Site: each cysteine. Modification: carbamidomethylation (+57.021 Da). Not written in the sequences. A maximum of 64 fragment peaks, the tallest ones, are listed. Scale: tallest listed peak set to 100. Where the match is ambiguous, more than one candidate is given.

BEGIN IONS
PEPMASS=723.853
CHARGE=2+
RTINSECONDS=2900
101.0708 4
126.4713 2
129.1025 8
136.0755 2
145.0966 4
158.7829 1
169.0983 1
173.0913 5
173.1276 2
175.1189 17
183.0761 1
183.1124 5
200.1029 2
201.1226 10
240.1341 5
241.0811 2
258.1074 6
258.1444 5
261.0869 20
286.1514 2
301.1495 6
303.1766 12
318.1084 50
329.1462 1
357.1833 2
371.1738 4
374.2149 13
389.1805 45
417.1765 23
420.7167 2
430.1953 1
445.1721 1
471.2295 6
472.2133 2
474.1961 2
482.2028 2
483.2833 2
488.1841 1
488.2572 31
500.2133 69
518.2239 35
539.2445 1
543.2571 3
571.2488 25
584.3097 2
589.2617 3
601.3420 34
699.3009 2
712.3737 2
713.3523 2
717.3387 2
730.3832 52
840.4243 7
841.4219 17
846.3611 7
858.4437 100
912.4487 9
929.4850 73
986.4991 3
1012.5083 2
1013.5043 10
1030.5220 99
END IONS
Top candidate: YN[Ammonia-loss]GVTAQELNAQR
Probability correct: 70%
Neutral mass: 1445.691 Da
Fragment ions:
858.4437,y7
1030.5220,y9
929.4850,y8
500.2133,b5-H2O
730.3832,y6
318.1084,b3
389.1805,a4
518.2239,b5
601.3420,y5
488.2572,y4
571.2488,b6-H2O
417.1765,b4
261.0869,b2
841.4219,y7-NH3
175.1189,y1
374.2149,y3
303.1766,y2
1013.5043,y9-NH3
201.1226,int. VT
912.4487,y8-NH3
846.3611,b8
840.4243,y7-H2O
258.1074,int. QE
471.2295,y4-NH3
301.1495,int. TAQ
240.1341,int. GVT-H2O
183.1124,int. VT-H2O
173.0913,int. TA
258.1444,int. GVT
145.0966,int. TA-CO
101.0708,imm(Q)
589.2617,b6
712.3737,y6-H2O
420.7167,y7-H2O++
200.1029,int. AQ
713.3523,y6-NH3
136.0755,imm(Y)
286.1514,y2-NH3
1012.5083,y9-H2O
173.1276,int. VT-CO
584.3097,y5-NH3
430.1953,int. TAQE
329.1462,int. AQE

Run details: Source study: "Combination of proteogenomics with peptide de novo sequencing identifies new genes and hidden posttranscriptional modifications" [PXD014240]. Species sampled: Sordaria macrospora. Sample details: strain: R19027 (wild type); genotype: wild type; genome: PRJNA391581; material: mycelium; time: 7 days; medium: BMM liquid medium; method: trypsin digestion, pH 8. The digesting enzyme was trypsin.